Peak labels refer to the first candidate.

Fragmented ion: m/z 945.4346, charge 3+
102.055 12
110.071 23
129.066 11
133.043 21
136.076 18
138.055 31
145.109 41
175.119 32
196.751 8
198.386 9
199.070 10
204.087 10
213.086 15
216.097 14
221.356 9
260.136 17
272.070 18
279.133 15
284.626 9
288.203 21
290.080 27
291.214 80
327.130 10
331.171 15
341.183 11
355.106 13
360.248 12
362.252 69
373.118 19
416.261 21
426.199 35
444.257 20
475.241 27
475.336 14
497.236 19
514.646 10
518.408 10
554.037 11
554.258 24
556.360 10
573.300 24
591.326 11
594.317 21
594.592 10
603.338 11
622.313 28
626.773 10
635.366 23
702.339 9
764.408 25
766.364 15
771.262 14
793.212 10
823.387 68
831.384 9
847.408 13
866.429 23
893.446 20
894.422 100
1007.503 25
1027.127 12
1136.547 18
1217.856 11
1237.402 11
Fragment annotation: 291.21 = y1 +K[iTRAQ4plex]; 362.25 = y2 +A; 475.34 = y3 +I; 635.37 = y4 +C[Carbamidomethyl]; 764.41 = y5 +E; 893.45 = y6 +E; 475.24 = b3 +[iTRAQ4plex]-WSG; 622.31 = b4 +F; 766.36 = b6 +SG; 823.39 = b7 +G; 894.42 = b8 +A; 1007.50 = b9 +I; 1136.55 = b10 +E; 594.32 = a4; 866.43 = a8; 102.06 = immonium E; 133.04 = immonium C(cam); 145.11 = intact tag
Candidate sequences:
1. [iTRAQ4plex]-WSGFSGGAIEC[Carbamidomethyl]ETAENTEEC[Carbamidomethyl]IAK[iTRAQ4plex] - secure
Modified residues: an iTRAQ 4-plex tag on the N-terminus, carbamidomethylation on C11, carbamidomethylation on C20 and an iTRAQ 4-plex tag on K23
Chemical formula: C114[13C]6H184N30[15N]2O43S2
Theoretical neutral mass: 2833.2778 Da
Precursor mass error: +1.5 ppm
Backbone bonds with an ion: 13 of 22
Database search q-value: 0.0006
Protein match: Serotransferrin (TF, Q29443)
Order taken from the database: W1-G3, S5-G6, C11-T17

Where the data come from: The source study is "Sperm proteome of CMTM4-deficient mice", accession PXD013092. Source organism: Mus musculus. Recorded for this sample: material: sperm; itraq mix: Cmtm4 knockout and wild type. Digestion of the proteins employed trypsin. Spectrometer: Q Exactive.